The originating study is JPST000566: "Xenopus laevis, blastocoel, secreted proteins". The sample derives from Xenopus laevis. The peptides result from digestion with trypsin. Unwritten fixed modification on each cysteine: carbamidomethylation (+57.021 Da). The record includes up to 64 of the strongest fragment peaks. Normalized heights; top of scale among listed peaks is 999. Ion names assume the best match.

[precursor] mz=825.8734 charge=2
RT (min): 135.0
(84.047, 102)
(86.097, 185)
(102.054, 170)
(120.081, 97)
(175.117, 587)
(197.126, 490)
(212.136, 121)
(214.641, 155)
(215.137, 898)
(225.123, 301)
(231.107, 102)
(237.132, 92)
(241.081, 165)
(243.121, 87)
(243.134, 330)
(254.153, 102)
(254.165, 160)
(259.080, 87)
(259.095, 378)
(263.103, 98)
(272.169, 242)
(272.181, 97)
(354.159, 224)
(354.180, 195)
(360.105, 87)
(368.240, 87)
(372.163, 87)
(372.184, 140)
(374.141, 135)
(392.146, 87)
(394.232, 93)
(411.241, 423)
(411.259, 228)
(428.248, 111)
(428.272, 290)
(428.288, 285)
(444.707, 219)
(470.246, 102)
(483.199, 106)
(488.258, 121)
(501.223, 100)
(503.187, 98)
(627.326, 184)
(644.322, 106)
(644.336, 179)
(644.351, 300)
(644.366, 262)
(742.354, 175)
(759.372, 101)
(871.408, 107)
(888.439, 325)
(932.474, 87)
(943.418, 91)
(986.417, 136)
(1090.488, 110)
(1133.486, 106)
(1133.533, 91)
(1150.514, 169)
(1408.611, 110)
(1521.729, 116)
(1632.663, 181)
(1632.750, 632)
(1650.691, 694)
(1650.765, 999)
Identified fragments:
175.117,y1+ +R
428.272,y3+ +PR
644.351,y5+ +SE
759.372,y6+ +D
888.439,y7+ +E
444.707,y7++
1150.514,y9+ +FD
1408.611,y11+ +EE
1521.729,y12+ +L
243.134,b2+ +EL
372.184,b3+ +E
501.223,b4+ +E
411.241,y3-NH3+
627.326,y5-NH3+
742.354,y6-NH3+
871.408,y7-NH3+
986.417,y8-NH3+
1133.486,y9-NH3+
225.123,b2-H2O+
354.159,b3-H2O+
483.199,b4-H2O+
102.054,a1+
215.137,a2+
241.081,int(EE-H2O)
254.165,int(PR)
259.095,int(EE)
263.103,int(FD)
360.105,int(DED)
374.141,int(EFD-H2O)
392.146,int(EFD)
84.047,imm(E-H2O)
86.097,imm(L/I)
120.081,imm(F)
Best candidate: ELEEFDEDSEPRR
How sure: about even, 50%
Next best: EIEEFDEDSEPRR, about even, 50%
Mass alone cannot separate the I and L versions.